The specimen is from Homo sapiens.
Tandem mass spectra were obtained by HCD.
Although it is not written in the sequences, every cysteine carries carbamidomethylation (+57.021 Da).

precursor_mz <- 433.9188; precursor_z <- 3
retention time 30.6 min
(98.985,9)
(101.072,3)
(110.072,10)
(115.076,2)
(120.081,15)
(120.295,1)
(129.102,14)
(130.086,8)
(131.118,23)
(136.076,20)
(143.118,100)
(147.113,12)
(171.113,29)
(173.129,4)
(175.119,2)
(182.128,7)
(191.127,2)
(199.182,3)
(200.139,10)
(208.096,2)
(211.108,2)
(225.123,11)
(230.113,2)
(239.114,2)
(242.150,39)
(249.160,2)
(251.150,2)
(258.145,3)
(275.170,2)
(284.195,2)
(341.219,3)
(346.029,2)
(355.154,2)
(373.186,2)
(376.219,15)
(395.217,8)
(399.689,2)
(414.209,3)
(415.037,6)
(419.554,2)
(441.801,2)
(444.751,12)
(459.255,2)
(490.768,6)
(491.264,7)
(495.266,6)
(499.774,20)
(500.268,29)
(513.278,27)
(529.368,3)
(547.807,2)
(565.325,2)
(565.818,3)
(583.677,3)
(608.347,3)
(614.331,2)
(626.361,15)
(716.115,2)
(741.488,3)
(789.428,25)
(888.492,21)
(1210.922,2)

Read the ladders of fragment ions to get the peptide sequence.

The uncharged mass of the precursor at m/z 433.9188 (3+) is 1298.735 Da.

Stepping through the y ions from the C-terminus, beginning from water plus a proton (19.018):
y1 147.113: +128.095 = K
y2 275.170: +128.057 = Q
y3 376.219: +101.049 = T
y4 513.278: +137.059 = H
y5 626.361: +113.083 = L/I
y6 789.428: +163.067 = Y
y7 888.492: +99.064 = V
From the last y ion to the whole peptide (MH+): 411.25 = an unresolved gap

The b ladder begins at 1.007 (a proton) and is read from the N-terminus:
b2 171.113: +170.106 = possibly A + V, or G + L/I
b3 284.195: +113.082 = L/I

Between the cleavages of b 284.195 and y 888.492, by the precursor mass: 128.06 = Q

Sequence with mass gaps: [170.106 Da]LQVYLHTQK. L is written for L/I.

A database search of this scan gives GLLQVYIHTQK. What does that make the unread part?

The gap of 170.106 is GL, calculated 170.106.
Calculated mass 1298.735 Da; observed 1298.735 Da.

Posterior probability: 99%
Matched peaks:
147.11  y1+
275.17  y2+
376.22  y3+
513.28  y4+
626.36  y5+
789.43  y6+
395.22  y6++
888.49  y7+
444.75  y7++
565.33  y9++
171.11  b2+
284.20  b3+
129.10  y1-H2O+
130.09  y1-NH3+
258.15  y2-NH3+
495.27  y4-H2O+
608.35  y5-H2O+
499.77  y8-H2O++
500.27  y8-NH3++
143.12  a2+
230.11  internal-TQ
239.11  internal-HT
242.15  internal-LQ
251.15  internal-IH
341.22  internal-LQV
101.07  imm Q
110.07  imm H
136.08  imm Y